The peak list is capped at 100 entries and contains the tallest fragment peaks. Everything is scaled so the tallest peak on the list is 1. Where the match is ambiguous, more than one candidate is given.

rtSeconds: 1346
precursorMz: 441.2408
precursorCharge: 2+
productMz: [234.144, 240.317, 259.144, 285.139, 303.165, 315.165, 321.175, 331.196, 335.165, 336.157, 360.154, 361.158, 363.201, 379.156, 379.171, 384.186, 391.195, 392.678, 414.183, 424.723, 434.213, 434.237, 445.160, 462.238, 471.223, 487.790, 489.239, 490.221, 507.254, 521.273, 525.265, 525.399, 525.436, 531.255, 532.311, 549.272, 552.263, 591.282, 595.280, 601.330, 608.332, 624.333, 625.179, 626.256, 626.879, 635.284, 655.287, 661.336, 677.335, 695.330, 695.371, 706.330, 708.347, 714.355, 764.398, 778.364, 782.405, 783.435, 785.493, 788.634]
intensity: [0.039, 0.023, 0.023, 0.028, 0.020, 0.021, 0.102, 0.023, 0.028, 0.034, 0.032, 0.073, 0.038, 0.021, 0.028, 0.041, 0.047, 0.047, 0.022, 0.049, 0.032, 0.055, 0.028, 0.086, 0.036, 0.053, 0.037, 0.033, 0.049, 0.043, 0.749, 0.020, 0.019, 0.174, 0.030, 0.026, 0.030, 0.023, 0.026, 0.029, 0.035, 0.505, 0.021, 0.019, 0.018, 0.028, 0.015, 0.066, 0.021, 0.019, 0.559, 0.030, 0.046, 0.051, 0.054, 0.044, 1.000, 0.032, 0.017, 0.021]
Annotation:
234.144 y2+
321.175 y3+
525.265 y5+
624.333 y6+
695.371 y7+
782.405 y8+
303.165 y3-H2O+
507.254 y5-H2O+
764.398 y8-H2O+
315.165 int. SAVG
391.195 int. VGFS
Match: VSAVGFSSK 0.99
Error: +1.8 ppm
Matched intensity: 64%
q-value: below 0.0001
Source protein: Iron complex outermembrane recepter protein (SAMN05444388_11291, A0A1M5TY00)
Position in protein: 77-85
Species: Flavobacterium johnsoniae
Order taken from the database: G5-F6, S8-K9

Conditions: Sample origin: Flavobacterium johnsoniae. Sample conditions: medium: CYE medium. Proteins were digested with trypsin. These spectra were measured on timsTOF Pro.